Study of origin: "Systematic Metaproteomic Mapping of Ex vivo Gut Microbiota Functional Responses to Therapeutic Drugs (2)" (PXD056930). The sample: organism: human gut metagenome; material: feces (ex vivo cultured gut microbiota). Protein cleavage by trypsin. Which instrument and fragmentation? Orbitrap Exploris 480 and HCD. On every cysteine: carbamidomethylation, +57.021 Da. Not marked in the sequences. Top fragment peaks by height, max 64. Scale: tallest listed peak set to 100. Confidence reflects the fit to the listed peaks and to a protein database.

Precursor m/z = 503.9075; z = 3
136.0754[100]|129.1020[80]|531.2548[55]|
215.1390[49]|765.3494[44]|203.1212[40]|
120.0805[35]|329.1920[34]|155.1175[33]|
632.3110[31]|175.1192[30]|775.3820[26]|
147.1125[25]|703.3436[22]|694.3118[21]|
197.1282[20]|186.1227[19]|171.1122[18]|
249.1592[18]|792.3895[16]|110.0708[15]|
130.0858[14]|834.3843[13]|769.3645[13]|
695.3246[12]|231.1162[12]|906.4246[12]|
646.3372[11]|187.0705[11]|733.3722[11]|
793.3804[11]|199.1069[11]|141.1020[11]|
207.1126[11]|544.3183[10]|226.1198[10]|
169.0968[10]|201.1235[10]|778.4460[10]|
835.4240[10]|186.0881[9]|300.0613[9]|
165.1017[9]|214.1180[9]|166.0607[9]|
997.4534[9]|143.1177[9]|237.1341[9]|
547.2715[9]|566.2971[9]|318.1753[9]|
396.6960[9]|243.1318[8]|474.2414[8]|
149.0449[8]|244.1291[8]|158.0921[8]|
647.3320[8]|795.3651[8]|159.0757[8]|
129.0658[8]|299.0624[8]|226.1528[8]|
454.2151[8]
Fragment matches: 175.1192 is y1 +R, 474.2414 is y4 +NQG, 531.2548 is y5 +G, 632.3110 is y6 +T, 703.3436 is y7 +A, 834.3843 is y8 +M, 997.4534 is y9 +Y, 199.1069 is b2 +TP, 158.0921 is y1-NH3, 171.1122 is a2, 136.0754 is immonium Y
Possible sequences:
1. TPADKYMATGNQGR [0.99]
Molecular formula: C62H100N20O22S
Intensity explained: 27%
Cleavages seen: 8 of 13
Stretches of unproven order: T1-P2, A3-K5, N11-G13